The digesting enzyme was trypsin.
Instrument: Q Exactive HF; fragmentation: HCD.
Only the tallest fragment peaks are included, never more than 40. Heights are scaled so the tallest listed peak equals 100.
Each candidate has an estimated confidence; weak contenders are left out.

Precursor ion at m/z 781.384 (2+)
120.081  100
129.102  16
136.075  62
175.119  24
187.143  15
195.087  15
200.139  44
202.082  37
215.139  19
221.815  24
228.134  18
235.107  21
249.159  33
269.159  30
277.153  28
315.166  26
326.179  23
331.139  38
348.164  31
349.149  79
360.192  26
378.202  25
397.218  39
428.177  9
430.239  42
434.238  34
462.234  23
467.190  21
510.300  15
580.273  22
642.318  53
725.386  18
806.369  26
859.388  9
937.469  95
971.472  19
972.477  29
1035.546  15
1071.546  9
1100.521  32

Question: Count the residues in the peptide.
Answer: The peptide is 14 residues long.

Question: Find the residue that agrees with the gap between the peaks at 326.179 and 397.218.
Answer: The residue mass of alanine (A) is 71.037, which matches the gap of 71.039.

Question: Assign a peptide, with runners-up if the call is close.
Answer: FSNLYPDNTLAGHI
Certainty: high, 99%

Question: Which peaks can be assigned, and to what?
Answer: imm(F) = 120.081, imm(Y) = 136.075, TL-28 internal = 187.143, GH internal = 195.087, NL-28 internal = 200.139, SN internal = 202.082, TL internal = 215.139, NL internal = 228.134, b2 = 235.107, y2 = 269.159, SNL internal = 315.166, y3 = 326.179, b3-18 = 331.139, b3 = 349.149, y4 = 397.218, PDNT internal = 428.177, a4 = 434.238, b4 = 462.234, y5 = 510.300, y7 = 725.386, y9 = 937.469, y10 = 1100.521
Another precursor seems to contribute: LYTLVLTDPDAPSR, 2+, precursor 780.91. Ions: y1 = 175.119, b2 = 277.153, b3 = 378.202, y4 = 430.239, y6 = 642.318, y9 = 971.472